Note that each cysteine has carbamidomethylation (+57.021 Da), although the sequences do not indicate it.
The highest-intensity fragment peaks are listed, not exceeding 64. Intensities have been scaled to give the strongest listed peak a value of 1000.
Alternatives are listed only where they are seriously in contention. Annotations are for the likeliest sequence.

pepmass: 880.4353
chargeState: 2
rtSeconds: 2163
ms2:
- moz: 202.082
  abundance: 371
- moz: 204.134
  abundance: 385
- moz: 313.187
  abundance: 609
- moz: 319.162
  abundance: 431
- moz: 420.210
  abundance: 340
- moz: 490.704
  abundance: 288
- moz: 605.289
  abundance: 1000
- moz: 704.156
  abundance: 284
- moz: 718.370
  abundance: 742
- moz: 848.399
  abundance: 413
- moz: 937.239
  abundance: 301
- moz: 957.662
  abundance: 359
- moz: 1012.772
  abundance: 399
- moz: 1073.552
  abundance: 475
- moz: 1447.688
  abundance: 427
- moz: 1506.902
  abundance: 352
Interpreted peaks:
* 204.134 = y2
* 319.162 = y3
* 420.210 = y4
* 605.289 = y6
* 718.370 = y7
* 1073.552 = y10
* 1447.688 = y13
* 313.187 = b3
Match: ALQMNENQILGQTN[Deamidated]GK (0.90)
Molecular formula: C72H122N22O27S
Calculated monoisotopic mass: 1758.8570 Da
Mass error: -0.6 ppm
Intensity explained: 61%
Bonds covered: 7 of 15
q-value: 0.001
Species: Chaetomium thermophilum
Observed mass: 1758.856 Da

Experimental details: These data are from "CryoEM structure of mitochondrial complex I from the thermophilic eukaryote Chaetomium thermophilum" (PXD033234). This sample is of Thermochaetoides thermophila origin. The sample: material: purified mitochondrial complex I. Peptides were generated by digestion with trypsin. For these measurements the instrument was Orbitrap Fusion Lumos and fragmentation was done by HCD.